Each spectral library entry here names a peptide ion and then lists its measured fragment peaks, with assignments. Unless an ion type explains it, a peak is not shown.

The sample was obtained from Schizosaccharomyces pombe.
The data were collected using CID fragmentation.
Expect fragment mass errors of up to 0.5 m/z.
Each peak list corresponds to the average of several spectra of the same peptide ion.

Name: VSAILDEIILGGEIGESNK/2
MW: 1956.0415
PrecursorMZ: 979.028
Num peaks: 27
348.30 11 y3
477.40 7 y4
534.40 17 y5
630.30 5 y6-NH3
647.40 12 y6
728.50 7 b7
776.40 7 y7
815.40 5 y8-H2O
833.40 44 y8
841.30 10 b8
873.40 7 y9-NH3
890.40 100 y9
891.30 17 y9 iso1
936.50 13 b9-H2O
954.40 29 b9
969.90 7 precursor-H2O++
1003.40 33 y10
1049.40 12 b10-H2O
1050.60 4 b10-H2O iso1
1067.60 43 b10
1068.60 14 b10 iso1
1116.50 18 y11
1117.60 10 y11 iso1
1124.50 21 b11
1480.80 12 b15
1609.90 18 b16
1792.80 5 b18-H2O
P(correct): 99%

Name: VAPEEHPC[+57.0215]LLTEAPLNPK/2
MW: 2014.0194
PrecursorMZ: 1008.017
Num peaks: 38
568.40 16 y5
569.40 3 y5 iso1
635.40 6 a6
639.40 16 y6
640.40 4 y6 iso1
645.30 3 b6-H2O
663.30 26 b6
664.30 7 b6 iso1
736.60 10 y13-H2O++
745.50 6 y13++
768.40 4 y7
801.10 8 y14-H2O++
810.00 6 y14++
869.40 11 y8
870.40 4 y8 iso1
923.20 100 y16++
964.40 4 y9-H2O
982.50 7 y9
983.50 3 y9 iso1
1033.50 4 b9
1095.60 3 y10
1146.60 10 b10
1147.60 5 b10 iso1
1247.60 3 b11
1255.60 5 y11
1352.60 84 y12
1353.60 48 y12 iso1
1358.60 4 b12-H2O
1376.70 15 b12
1377.60 9 b12 iso1
1447.60 26 b13
1448.60 15 b13 iso1
1489.70 9 y13
1490.80 5 y13 iso1
1601.70 5 y14-NH3
1602.70 4 y14-NH3 iso1
1771.80 16 b16
1772.80 12 b16 iso1
P(correct): 99%

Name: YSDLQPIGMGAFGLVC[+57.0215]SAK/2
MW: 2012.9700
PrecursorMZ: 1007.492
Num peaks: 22
465.10 5 y4
479.20 7 b4
564.30 3 y5
589.30 3 b5-H2O
607.20 13 b5
608.10 2 b5 iso1
704.30 9 b6
734.50 9 y7
817.30 12 b7
874.30 5 b8
881.50 10 y8
952.30 5 y9
988.40 13 b9-NH3
1133.40 4 b11
1134.50 2 b11 iso1
1140.40 4 y11
1197.30 29 y12
1280.60 5 b12
1281.60 3 b12 iso1
1407.50 100 y14
1408.70 45 y14 iso1
1450.70 3 b14
P(correct): 99%

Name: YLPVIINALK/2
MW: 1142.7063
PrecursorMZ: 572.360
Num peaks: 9
249.20 15 a2
277.20 13 b2
434.40 100 y8++
563.10 26 precursor-H2O++
586.20 3 b5
699.30 5 b6
770.40 3 y7
867.50 72 y8
997.50 4 b9
P(correct): 99%